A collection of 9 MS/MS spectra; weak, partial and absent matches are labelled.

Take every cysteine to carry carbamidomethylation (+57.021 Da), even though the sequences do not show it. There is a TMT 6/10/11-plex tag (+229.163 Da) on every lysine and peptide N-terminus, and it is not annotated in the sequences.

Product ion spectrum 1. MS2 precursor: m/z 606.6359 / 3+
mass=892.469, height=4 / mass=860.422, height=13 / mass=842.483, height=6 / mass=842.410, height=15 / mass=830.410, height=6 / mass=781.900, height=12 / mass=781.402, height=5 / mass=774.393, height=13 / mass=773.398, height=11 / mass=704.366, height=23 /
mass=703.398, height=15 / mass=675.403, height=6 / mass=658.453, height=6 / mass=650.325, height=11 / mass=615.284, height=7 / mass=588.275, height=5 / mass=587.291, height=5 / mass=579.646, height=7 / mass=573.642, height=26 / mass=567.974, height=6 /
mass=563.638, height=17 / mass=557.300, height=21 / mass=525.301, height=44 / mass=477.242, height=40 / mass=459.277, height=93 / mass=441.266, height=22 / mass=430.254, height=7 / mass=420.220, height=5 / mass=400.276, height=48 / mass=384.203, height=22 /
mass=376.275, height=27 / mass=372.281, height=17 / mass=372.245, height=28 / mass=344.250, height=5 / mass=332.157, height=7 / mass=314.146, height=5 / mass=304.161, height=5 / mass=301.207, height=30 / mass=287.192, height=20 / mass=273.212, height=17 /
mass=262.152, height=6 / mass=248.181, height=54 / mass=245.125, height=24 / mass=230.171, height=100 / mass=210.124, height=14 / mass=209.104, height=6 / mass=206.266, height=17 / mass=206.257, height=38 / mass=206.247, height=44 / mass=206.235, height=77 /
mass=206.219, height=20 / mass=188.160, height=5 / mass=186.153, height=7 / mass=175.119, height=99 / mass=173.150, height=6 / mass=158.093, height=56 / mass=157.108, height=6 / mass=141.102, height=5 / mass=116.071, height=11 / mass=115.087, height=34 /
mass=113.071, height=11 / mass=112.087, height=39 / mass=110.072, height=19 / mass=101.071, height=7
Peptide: no peptide assigned

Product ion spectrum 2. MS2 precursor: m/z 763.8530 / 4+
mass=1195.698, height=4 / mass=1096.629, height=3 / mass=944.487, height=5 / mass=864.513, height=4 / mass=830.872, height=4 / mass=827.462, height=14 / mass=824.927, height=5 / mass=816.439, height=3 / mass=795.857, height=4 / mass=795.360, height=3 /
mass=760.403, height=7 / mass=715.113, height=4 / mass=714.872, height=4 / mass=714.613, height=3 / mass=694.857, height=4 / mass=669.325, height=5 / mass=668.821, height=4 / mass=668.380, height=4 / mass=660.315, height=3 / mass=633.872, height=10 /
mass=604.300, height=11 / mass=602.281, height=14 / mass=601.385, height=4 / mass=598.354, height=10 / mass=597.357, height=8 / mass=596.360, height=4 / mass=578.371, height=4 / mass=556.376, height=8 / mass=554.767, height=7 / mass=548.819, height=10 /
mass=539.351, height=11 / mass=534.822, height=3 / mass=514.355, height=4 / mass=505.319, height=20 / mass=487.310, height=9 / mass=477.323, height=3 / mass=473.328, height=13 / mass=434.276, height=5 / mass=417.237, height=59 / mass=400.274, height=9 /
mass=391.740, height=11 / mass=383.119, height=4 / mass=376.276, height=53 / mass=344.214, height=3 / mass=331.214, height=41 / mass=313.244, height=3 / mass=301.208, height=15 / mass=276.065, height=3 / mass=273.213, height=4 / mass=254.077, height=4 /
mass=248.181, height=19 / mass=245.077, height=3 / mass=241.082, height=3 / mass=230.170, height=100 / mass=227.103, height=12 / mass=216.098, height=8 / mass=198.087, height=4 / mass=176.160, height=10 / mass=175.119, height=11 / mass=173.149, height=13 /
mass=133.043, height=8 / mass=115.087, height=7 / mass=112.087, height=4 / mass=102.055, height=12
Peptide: AVRPEVNTVAS[+79.9663]S[+79.9663]DEVCDGDREK with an M+1 precursor
P(correct): 99%
Matched peaks:
102.055: immonium E
112.087: immonium R-NH3
133.043: immonium C(cam)
198.087: internal NT-H2O
216.098: internal NT
227.103: internal PE
230.170: whole tag
245.077: internal DE
273.213: a1
276.065: internal CD
301.208: b1
331.214: y3 2+
376.276: y1
391.740: b5 2+
400.274: b2
417.237: y5 2+
487.310: y2-H2O
505.319: y2
539.351: b3-NH3
548.819: b8 2+
554.767: y7 2+
556.376: b3
598.354: b9 2+
604.300: y8 2+
633.872: b10 2+
660.315: y9-NH3 2+
668.380: b11-H3PO4 2+
668.821: y9 2+
669.325: y9 2+ 13C
816.439: y5-NH3
864.513: b6-NH3
1096.629: b8
1195.698: b9

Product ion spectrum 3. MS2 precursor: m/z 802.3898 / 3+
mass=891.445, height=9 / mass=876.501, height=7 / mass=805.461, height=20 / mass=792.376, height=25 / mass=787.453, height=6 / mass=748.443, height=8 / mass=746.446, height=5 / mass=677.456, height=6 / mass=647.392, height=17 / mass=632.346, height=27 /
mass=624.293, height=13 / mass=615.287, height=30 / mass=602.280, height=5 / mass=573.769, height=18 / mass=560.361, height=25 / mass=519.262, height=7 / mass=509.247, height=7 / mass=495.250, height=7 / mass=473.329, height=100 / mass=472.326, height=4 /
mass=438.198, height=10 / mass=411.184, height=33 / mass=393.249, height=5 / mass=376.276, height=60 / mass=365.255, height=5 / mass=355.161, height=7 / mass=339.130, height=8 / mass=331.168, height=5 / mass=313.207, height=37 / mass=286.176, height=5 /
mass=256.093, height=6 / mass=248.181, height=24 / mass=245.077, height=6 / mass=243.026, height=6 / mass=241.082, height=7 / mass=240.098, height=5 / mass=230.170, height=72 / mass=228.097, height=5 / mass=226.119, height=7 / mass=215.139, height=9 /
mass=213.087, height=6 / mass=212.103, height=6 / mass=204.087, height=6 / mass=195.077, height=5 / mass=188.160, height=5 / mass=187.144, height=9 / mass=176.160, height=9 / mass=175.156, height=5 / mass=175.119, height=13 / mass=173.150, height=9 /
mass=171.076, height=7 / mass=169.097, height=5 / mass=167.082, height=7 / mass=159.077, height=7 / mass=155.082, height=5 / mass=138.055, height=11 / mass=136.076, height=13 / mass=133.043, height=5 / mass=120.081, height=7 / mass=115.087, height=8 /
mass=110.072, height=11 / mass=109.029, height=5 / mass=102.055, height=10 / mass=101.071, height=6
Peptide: DSSLCVS[+79.9663]GETLAAGTSSPK
P(correct): 98%
Matched peaks:
102.055: immonium E
133.043: immonium C(cam)
230.170: whole tag
286.176: internal TLA
376.276: y1
473.329: y2
519.262: b3
560.361: y3
632.346: b4
647.392: y4
748.443: y5
787.453: y6-H2O
792.376: b5
805.461: y6
876.501: y7
891.445: b6

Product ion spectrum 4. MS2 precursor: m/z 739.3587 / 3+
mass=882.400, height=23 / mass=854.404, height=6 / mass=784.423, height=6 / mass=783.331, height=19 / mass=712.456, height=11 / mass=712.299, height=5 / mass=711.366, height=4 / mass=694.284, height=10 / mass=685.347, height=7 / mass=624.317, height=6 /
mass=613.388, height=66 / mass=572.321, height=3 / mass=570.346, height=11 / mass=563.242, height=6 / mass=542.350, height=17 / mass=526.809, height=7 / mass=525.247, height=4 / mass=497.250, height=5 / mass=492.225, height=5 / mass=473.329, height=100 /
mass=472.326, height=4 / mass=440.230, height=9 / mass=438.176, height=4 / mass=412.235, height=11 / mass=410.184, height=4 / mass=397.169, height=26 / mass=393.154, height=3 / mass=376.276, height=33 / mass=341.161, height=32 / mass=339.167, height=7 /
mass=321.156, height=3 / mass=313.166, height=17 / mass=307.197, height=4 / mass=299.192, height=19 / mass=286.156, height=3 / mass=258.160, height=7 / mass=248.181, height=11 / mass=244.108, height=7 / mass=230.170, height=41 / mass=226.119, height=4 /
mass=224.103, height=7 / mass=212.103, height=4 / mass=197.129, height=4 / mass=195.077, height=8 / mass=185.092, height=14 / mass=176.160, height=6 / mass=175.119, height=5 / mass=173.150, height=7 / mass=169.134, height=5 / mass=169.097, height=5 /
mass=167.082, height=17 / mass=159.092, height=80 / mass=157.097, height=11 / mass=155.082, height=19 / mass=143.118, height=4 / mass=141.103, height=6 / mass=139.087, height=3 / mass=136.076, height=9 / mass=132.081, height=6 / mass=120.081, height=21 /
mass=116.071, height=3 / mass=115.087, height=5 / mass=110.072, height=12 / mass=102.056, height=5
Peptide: S[+79.9663]PSMAVPSPGWVAS[+79.9663]PK
P(correct): 99%
Matched peaks:
155.082: internal PG
157.097: internal PS-CO
159.092: immonium W
167.082: internal PS-H2O
169.134: internal VP-CO
185.092: internal PS
197.129: internal VP
230.170: whole tag
244.108: internal GW
258.160: internal WV-CO
286.156: internal WV
307.197: y4-H3PO4 2+
339.167: internal PSPG
341.161: internal PGW
376.276: y1
397.169: b1
440.230: internal PGWV
473.329: y2
525.247: internal PSPGW
526.809: y8-H3PO4 2+
542.350: y3-H3PO4
563.242: b3-H2O
613.388: y4-H3PO4
624.317: internal PSPGWV
694.284: b4-H2O
711.366: y4
712.299: b4
712.456: y5-H3PO4
783.331: b5
784.423: b6-H3PO4
854.404: a6
882.400: b6

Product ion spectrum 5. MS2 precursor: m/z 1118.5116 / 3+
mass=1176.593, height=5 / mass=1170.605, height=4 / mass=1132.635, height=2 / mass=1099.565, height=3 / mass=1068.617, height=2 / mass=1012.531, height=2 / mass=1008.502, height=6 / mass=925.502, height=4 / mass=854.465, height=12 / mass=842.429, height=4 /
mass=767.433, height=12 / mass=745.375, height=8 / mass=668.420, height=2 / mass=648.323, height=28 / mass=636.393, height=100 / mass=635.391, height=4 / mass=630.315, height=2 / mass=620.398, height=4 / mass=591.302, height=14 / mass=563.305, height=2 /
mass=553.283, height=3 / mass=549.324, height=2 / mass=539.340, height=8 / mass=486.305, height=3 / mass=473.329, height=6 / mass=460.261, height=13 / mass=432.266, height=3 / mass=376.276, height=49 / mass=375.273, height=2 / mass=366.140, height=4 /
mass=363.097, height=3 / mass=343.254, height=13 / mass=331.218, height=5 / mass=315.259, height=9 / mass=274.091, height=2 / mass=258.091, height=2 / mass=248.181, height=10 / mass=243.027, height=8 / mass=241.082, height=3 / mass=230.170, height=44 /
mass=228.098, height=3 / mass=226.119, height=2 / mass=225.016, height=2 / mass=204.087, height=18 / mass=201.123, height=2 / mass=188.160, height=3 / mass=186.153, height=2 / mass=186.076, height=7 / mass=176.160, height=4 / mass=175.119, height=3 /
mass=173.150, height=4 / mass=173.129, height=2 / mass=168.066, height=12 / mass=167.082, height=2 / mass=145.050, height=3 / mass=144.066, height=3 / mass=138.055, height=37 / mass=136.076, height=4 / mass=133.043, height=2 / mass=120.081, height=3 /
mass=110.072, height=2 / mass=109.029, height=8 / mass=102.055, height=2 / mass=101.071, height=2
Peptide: unidentified

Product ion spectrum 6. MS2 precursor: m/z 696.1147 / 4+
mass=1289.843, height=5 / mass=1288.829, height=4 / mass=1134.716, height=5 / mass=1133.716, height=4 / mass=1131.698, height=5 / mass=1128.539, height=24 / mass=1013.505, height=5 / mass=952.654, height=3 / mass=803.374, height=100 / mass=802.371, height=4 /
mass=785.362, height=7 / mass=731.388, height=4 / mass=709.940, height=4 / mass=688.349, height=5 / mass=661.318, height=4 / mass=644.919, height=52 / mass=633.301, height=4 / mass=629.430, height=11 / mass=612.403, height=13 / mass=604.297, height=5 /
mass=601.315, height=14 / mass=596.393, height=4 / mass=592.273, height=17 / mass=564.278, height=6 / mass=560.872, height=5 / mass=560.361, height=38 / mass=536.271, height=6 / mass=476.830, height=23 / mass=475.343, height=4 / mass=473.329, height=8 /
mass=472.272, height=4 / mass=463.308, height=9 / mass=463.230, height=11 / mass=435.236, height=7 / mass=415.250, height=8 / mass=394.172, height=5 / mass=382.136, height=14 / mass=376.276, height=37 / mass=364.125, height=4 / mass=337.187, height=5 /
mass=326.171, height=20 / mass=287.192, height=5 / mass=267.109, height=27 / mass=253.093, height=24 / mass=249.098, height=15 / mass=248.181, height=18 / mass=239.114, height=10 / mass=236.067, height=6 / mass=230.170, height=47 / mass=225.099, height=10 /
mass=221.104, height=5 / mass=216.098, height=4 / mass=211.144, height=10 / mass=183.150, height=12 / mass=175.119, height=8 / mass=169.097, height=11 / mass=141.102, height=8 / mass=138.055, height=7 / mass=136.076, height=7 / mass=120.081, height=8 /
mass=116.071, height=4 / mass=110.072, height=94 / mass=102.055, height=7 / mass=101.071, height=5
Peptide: GQGESDPLDHEPAVS[+79.9663]PLLPRK with an M+1 precursor
P(correct): 99%
Matched peaks:
101.071: immonium Q
102.055: immonium E
110.072: immonium H
141.102: internal PA-CO
169.097: internal PA
183.150: internal PL-CO
211.144: internal PL
225.099: internal DH-CO
230.170: whole tag
239.114: internal HE-CO
249.098: internal HE-H2O
253.093: internal DH
267.109: internal HE
287.192: b1
326.171: internal DPL
364.125: internal VS[+79.9663]P
376.276: y1
382.136: internal DHE
415.250: b2
463.230: internal PLDH
472.272: b3
476.830: y6 2+
560.872: y8-H3PO4 2+
592.273: internal PLDHE
596.393: y9-H3PO4 2+
601.315: b4
612.403: y3-NH3
629.430: y3
633.301: b10 2+
644.919: y10-H3PO4 2+
688.349: b5
785.362: b6-H2O
803.374: b6
952.654: y6
1013.505: b8
1128.539: b9
1288.829: y10-H3PO4
1289.843: y10-H3PO4 13C

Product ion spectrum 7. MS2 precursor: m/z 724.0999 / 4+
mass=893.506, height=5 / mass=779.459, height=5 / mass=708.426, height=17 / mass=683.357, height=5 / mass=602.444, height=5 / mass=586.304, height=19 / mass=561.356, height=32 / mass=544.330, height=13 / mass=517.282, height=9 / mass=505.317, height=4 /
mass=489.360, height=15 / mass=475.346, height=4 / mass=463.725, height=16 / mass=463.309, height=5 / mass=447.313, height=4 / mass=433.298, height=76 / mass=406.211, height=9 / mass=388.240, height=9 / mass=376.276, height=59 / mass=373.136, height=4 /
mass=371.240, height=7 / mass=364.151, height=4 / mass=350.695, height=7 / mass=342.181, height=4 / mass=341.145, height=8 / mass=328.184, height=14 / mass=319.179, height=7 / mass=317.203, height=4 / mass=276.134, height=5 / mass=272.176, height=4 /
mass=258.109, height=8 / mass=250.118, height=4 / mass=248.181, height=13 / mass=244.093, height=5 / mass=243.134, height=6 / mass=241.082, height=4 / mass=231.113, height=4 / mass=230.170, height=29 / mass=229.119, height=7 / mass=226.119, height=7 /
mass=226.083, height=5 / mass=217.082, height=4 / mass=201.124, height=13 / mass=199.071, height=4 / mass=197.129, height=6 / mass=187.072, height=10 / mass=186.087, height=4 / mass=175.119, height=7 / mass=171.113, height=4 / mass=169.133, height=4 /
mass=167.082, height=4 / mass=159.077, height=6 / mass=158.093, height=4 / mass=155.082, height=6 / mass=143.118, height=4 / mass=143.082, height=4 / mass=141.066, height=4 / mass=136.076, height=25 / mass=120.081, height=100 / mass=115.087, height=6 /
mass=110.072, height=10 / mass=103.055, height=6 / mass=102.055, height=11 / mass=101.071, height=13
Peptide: no peptide assigned

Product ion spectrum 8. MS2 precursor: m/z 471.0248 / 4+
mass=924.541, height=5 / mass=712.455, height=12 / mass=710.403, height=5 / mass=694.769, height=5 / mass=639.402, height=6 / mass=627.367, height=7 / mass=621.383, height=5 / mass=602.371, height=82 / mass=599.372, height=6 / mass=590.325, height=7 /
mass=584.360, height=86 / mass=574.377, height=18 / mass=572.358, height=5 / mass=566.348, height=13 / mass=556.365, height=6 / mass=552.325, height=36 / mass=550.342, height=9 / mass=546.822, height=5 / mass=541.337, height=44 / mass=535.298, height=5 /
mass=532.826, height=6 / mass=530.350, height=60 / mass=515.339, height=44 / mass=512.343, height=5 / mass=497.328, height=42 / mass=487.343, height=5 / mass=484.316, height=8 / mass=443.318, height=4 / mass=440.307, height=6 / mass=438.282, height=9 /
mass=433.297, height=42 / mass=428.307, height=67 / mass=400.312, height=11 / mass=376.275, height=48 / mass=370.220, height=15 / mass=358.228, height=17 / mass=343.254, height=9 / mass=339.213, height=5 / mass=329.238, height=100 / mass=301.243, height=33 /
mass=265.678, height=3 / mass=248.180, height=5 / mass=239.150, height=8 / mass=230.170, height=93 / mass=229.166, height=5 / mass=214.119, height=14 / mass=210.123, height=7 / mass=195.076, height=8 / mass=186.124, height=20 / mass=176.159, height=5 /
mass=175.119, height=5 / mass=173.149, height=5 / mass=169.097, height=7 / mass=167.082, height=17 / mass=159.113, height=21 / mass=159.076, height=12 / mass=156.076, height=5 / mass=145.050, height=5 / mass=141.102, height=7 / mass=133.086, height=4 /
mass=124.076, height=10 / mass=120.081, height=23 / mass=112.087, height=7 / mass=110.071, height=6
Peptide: VVSSVNVRLS[+79.9663]PGK with an M+1 precursor
P(correct): 99%
Matched peaks:
112.087: immonium R-NH3
186.124: internal VN-CO
214.119: internal VN
230.170: whole tag
265.678: y3 2+
301.243: a1
329.238: b1
370.220: internal NVR
376.275: y1
400.312: a2
428.307: b2
433.297: y2
484.316: y7-H3PO4 2+
487.343: a3
497.328: b3-H2O
512.343: y3-H2O
515.339: b3
530.350: y3
541.337: y8-H3PO4 2+
574.377: a4
584.360: b4-H2O
590.325: y8 2+
599.372: y4-H3PO4
602.371: b4
627.367: prec 3+
712.455: y5-H3PO4

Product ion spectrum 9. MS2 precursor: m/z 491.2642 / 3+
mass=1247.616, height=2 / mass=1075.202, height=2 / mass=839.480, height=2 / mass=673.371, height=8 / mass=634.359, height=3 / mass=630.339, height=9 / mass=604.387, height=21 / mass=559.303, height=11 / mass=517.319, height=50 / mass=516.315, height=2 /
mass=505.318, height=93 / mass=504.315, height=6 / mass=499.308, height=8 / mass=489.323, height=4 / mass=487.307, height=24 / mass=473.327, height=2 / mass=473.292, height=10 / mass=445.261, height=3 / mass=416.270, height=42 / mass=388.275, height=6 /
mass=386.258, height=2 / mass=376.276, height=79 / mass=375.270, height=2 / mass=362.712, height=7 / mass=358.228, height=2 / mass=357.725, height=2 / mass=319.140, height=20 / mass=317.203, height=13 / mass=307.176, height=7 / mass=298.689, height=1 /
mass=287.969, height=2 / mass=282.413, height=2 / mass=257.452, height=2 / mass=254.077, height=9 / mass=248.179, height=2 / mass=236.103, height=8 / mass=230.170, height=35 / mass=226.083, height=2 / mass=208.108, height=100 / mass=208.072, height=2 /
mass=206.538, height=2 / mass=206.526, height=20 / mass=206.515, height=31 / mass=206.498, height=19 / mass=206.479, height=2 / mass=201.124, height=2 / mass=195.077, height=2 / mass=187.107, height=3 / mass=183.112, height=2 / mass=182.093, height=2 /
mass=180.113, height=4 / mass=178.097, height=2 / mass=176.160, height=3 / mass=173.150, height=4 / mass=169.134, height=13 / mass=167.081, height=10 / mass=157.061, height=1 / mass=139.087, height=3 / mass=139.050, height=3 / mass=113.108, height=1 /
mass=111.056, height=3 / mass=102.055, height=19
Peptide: SVTSS[+79.9663]PVEK
P(correct): 90%
Could also be: SVTS[+79.9663]SPVEK, probability 5%
Matched peaks under the best match:
102.055: immonium E
183.112: internal VT-H2O
201.124: internal VT
230.170: whole tag
317.203: b1
376.276: y1
388.275: a2
416.270: b2
487.307: y2-H2O
489.323: a3
499.308: b3-H2O
505.318: y2
517.319: b3
604.387: y3
673.371: b5-H3PO4

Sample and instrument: Sample: Homo sapiens. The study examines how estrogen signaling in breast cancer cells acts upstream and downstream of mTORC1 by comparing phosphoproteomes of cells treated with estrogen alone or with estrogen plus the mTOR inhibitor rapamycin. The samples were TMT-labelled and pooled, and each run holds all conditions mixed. Cells digested with trypsin, TMT-labelled, phosphopeptide-enriched and fractionated; LC-MS/MS on a Q Exactive. Instrument: Q Exactive.